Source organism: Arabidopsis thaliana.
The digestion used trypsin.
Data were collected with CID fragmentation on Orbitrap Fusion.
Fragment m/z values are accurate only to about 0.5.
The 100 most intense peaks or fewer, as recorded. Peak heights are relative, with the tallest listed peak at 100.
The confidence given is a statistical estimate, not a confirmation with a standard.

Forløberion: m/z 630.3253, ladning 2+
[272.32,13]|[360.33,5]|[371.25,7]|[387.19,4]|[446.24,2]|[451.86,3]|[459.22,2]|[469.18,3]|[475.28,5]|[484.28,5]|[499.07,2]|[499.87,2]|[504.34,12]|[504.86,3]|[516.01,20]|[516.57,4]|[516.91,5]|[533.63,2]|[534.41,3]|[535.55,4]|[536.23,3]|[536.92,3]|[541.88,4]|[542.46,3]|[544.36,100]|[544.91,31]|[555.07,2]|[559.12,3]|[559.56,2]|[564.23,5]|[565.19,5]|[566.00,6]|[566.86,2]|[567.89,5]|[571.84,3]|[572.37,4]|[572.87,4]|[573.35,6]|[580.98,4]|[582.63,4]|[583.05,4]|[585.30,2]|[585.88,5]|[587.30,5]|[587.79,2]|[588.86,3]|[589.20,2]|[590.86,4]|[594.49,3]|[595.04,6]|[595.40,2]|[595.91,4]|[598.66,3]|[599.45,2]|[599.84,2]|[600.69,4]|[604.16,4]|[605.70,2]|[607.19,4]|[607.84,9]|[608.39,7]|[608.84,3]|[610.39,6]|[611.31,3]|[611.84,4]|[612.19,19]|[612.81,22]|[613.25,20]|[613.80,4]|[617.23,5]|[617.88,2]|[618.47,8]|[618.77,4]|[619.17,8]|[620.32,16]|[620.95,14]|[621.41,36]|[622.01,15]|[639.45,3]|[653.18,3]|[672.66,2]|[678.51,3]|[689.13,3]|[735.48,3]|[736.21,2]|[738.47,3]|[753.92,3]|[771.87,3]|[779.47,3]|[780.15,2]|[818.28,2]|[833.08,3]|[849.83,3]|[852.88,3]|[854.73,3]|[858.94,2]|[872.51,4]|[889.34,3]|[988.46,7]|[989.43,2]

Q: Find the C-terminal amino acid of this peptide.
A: R (arginine).

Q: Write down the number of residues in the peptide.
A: 11 residues in total.

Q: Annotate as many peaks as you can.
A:
mz,ion
272.32,y2
371.25,y3
484.28,y4
544.36,y9++
613.25,b6
889.34,b8
988.46,b9
621.41,precursor-H2O++
989.43,b9 isotope

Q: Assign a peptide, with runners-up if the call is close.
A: ATPDNNYLVPR, secure, 99%